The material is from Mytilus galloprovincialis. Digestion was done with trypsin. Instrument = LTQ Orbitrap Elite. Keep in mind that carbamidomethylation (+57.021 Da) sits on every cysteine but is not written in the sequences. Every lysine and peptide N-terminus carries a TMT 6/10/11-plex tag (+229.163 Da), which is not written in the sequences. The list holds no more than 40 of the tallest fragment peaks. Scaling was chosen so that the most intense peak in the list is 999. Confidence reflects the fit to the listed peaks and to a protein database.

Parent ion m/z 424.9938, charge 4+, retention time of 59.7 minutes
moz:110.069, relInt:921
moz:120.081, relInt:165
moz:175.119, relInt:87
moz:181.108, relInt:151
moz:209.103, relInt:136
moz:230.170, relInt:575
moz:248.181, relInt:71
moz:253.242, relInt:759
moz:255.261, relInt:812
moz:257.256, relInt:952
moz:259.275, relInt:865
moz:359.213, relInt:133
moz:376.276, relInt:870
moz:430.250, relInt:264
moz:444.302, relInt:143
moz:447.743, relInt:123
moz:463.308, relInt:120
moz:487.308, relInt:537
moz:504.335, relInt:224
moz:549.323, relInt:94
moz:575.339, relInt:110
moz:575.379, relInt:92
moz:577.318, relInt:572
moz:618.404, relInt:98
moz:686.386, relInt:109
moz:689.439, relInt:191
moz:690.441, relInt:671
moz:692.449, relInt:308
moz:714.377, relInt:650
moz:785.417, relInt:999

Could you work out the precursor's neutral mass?
Result 1695.946 Da; calc: (m/z − 1.00728) × 4.

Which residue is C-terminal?
That is lysine (K).

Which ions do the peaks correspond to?
y1 = 376.276, y2 = 504.335, b1 = 359.213, b2 = 430.250, b3 = 577.318, b4 = 714.377, b5 = 785.417, y2-NH3 = 487.308, a3 = 549.323, a4 = 686.386, internal HA-CO = 181.108, internal HA = 209.103, H immonium = 110.069, F immonium = 120.081, intact tag = 230.170

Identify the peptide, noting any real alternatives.
#1 EAFHAHLSAQK (confidence 0.99)

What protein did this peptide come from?
BEACH-type PH domain-containing protein (MGAL_10B016791, A0A8B6HF22), residues 1792 to 1802; the same sequence is also encoded elsewhere (other genes: 1).

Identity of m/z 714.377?
The ion b4 gives the peak at m/z 714.377; it corresponds to the first 4 residues (EAFH), charge 1+.